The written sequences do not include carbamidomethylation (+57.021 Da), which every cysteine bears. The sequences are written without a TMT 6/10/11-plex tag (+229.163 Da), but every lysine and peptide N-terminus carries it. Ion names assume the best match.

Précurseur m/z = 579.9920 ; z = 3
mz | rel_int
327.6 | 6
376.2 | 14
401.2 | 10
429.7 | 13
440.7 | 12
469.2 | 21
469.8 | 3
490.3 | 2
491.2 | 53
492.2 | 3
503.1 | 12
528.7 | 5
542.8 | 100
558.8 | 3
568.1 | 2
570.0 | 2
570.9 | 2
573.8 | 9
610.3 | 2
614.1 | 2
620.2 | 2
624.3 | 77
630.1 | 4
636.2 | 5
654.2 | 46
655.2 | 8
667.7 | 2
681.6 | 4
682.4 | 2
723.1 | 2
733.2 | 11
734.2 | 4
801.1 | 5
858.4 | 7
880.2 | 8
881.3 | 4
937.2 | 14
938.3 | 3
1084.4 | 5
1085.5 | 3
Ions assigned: y1 376.2 | y2 491.2 | y3 654.2 | y3(2+) 327.6 | y4 801.1 | y4(2+) 401.2 | y5 858.4 | y5(2+) 429.7 | y6(2+) 503.1 | b4 620.2 | b5 733.2 | b6 880.2 | b6(2+) 440.7 | b7 937.2 | b7(2+) 469.2 | b8 1084.4 | b8(2+) 542.8 | b9(2+) 624.3 | b10(2+) 681.6 | y3-H2O 636.2 | p-H2O(3+) 573.8 | y2 M+1 492.2 | y3 M+1 655.2 | b5 M+1 734.2 | b6 M+1 881.3 | b7 M+1 938.3 | b8 M+1 1085.5
Possible identities:
  GVYAIFGFYDK (99%)
Chemical formula: C80[13C]8H126N14[15N]2O20
Theoretical neutral mass: 1736.9543 Da
Error: -0.1 ppm
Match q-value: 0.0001
Source protein: Glutamate receptor 2 (Gria2, P23819)
Precursor neutral mass: 1736.954 Da
Residues whose order the peaks leave open: G1-A4

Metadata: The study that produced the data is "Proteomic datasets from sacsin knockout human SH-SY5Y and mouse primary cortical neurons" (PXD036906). Origin (species): Mus musculus. Proteolysis: trypsin. Fragmentation was carried out by CID. Fragment m/z values are accurate only to about 0.5.